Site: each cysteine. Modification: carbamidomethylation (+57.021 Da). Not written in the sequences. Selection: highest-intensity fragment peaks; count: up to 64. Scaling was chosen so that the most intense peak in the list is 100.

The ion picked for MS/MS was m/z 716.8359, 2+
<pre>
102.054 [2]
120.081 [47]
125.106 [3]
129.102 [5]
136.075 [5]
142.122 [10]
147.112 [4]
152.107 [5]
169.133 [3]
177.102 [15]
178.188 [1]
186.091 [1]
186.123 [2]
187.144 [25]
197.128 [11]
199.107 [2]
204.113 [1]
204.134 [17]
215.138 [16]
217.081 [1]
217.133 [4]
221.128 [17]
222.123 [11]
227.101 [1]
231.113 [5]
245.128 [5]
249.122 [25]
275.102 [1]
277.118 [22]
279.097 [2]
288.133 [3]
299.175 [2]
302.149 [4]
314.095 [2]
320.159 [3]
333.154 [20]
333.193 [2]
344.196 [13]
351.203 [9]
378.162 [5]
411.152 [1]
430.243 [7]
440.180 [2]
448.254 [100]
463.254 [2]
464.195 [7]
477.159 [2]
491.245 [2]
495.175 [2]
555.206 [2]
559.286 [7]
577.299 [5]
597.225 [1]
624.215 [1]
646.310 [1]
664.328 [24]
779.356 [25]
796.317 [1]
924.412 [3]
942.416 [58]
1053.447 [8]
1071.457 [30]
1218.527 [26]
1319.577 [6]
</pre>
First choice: LTFEYDSEPFGK (prob. 0.99)
Modifications: none
Theoretical neutral mass: 1431.6558 Da
Precursor mass error: +1.0 ppm
Matched intensity: 85%
Bonds covered: 11 of 11
Residues the ladder does not order: none
Labelled peaks: 448.254 [y4]; 942.416 [y8]; 120.081 [immonium F]; 1071.457 [y9]; 1218.527 [y10]; 779.356 [y7]; 249.122 [int(TF)]; 187.144 [a2]; 664.328 [y6]; 277.118 [int(FE)]; 221.128 [int(TF-CO)]; 204.134 [y2]; 215.138 [b2]; 344.196 [b3-H2O]; 197.128 [b2-H2O]; 351.203 [y3]; 1053.447 [y9-H2O]; 430.243 [y4-H2O]; 559.286 [y5-H2O]; 1319.577 [y11]; 231.113 [int(TF-H2O)]; 245.128 [int(PF)]; 378.162 [int(TFE)]; 577.299 [y5]; 129.102 [y1-H2O]; 136.075 [immonium Y]; 302.149 [int(PFG)]; 217.133 [int(PF-CO)]; 147.112 [y1]; 924.412 [y8-H2O]; 463.254 [a4]; 186.123 [y2-H2O]; 491.245 [b4]; 555.206 [int(FEYD)]; 279.097 [int(YD)]; 102.054 [immonium E]; 333.193 [y3-H2O]; 199.107 [int(EP-CO)]; 440.180 [int(FEY)]; 227.101 [int(EP)]; 217.081 [int(SE)]

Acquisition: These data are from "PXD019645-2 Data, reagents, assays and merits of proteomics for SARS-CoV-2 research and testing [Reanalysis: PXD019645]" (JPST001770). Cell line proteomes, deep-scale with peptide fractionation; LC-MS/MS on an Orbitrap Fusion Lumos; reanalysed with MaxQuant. The protein sample was treated with trypsin for digestion. Recorded on Orbitrap Fusion Lumos.